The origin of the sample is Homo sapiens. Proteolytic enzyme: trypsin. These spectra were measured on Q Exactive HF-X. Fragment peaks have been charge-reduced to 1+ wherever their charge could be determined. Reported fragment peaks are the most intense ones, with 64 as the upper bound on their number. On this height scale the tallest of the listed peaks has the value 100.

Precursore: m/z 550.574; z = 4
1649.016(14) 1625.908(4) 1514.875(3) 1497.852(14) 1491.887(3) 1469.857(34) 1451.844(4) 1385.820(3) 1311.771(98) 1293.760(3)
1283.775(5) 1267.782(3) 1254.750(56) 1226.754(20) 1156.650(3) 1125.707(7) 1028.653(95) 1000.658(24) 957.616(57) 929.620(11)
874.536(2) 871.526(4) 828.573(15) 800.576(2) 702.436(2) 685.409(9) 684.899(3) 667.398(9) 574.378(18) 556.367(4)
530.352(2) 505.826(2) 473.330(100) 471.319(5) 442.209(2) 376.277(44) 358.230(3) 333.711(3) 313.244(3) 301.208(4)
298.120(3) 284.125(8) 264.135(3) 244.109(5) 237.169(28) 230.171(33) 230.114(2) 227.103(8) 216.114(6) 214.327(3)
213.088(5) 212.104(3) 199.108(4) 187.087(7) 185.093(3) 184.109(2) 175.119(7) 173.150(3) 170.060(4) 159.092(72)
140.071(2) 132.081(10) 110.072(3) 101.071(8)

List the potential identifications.
(tmt)-AGLK(tmt)EAPEGWQTPK(tmt), near certain

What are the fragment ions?
- 473.33: y2
- 1311.77: b9
- 1028.65: b6
- 159.09: immonium W
- 957.62: b5
- 1254.75: b8
- 376.28: y1
- 1469.86: a10
- 230.17: whole tag
- 237.17: y2^2
- 1000.66: a6
- 1226.75: a8
- 574.38: y3
- 828.57: b4
- 1497.85: b10
- 929.62: a5
- 685.41: y4-17
- 284.13: int. PEG
- 101.07: immonium Q
- 227.10: int. PE
- 1125.71: b7
- 216.11: int. GW-28
- 471.32: b3
- 244.11: int. GW
- 1283.78: a9
- 1625.91: b11
- 301.21: b1
- 199.11: int. TP
- 556.37: y3-18
- 358.23: b2
- 212.10: int. QT-18
- 1293.76: b9-18
- 702.44: y4
- 800.58: a4
- 505.83: b6-18^2
- 230.11: int. QT

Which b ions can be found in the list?
b1, b2, b3, b4, b5, b6, b7, b8, b9, b10 and b11.

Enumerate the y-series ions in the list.
y1, y2, y3 and y4.

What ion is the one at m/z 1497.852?
Ion b10 is the peak at m/z 1497.852: the first 10 residues (AGLKEAPEGW), charge 1+.

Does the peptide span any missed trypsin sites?
1: after K4.